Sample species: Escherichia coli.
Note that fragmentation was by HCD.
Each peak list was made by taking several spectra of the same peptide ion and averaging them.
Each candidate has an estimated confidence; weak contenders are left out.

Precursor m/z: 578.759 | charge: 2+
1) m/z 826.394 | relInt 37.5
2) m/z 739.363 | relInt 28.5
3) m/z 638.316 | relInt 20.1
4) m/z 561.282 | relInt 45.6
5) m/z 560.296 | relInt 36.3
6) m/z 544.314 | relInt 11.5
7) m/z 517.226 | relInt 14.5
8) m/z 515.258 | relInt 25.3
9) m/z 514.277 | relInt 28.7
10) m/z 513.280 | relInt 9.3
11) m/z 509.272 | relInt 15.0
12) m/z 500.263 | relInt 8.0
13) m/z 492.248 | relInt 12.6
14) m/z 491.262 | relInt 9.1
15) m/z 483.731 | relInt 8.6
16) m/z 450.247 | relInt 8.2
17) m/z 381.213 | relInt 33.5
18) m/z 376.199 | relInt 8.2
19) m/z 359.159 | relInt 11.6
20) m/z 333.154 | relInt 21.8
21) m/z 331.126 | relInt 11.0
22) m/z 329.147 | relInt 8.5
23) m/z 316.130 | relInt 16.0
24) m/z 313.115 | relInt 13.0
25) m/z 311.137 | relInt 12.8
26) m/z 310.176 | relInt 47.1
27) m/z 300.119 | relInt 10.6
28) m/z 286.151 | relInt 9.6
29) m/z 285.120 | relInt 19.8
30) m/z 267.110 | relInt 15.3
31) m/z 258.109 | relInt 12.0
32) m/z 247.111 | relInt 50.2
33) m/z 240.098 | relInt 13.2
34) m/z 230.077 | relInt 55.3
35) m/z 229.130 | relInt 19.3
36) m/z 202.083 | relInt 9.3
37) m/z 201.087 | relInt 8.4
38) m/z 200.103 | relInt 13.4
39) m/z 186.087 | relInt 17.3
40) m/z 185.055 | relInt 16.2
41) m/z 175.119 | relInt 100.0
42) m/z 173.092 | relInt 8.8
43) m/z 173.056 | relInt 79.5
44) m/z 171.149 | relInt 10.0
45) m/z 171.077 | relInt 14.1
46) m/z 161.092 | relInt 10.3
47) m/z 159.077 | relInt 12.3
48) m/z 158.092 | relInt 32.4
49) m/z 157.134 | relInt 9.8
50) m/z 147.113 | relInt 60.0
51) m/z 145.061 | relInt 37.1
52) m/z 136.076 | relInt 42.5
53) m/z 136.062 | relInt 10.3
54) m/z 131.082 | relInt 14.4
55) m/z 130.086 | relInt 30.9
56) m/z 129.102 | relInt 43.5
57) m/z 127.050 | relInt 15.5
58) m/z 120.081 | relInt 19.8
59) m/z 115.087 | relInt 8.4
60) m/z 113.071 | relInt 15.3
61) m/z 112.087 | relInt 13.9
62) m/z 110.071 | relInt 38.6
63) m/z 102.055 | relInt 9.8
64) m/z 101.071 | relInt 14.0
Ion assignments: y1 147.11; y2 310.18; y3 381.21; y4 509.27; y5 638.32; y6 739.36; y7 826.39; b2 173.06; b3 230.08; b4 331.13; y1-H2O 129.10; y1-NH3 130.09; y4-H2O 491.26; y4-NH3 492.25; y9-H2O^2 483.73; b4-H2O 313.12; a2 145.06; a3 202.08; int EQA-H2O 311.14; int EQA 329.15; int TEQ 359.16; immonium Q 101.07; immonium E 102.06; immonium Y 136.08
First choice: DGGTSTEQAYK (prob. 99%)
Modified residues: none
Elemental formula: C47H73N13O21
Theoretical neutral mass: 1155.5044 Da
Explained intensity: 46%
Protein: Alpha-xylosidase (yicI, P31434)
Location: 185-195
Species: Escherichia coli